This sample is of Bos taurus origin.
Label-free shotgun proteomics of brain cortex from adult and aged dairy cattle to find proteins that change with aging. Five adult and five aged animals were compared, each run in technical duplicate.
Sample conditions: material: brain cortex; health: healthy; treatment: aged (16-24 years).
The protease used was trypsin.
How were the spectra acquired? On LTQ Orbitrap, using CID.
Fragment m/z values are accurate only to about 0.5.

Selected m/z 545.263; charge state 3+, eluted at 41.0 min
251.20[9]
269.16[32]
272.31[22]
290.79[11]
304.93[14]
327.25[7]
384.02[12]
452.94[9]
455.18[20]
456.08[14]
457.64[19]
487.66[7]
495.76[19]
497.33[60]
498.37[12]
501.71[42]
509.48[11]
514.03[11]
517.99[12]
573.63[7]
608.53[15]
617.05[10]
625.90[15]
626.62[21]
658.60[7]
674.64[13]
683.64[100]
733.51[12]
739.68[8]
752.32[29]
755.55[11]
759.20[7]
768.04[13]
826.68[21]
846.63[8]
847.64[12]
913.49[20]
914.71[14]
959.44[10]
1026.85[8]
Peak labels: y2 +PR (272.31), y4 +PK (497.33), y6 +EE (755.55), y7 +A (826.68), y8 +S (913.49), y8++ (457.64), y9 +L (1026.85), y9++ (514.03), y11++ +SH (625.90), y12++ +D (683.64), y13++ +H (752.32), y13+++ (501.71), b2 +MH (269.16), b3 +D (384.02), b12+++ (455.18), b13+++ +P (487.66), y10-H2O++ (573.63), b2-H2O (251.20), b9-H2O++ or y13-H2O+++ (495.76), y4 M+1 (498.37)
Best candidate: MHDSHLSAEEPKPR (0.99)
Formula: C68H108N22O23S
Share of listed intensity explained: 68%
Bond coverage: 10 of 13
Taxon: Bos taurus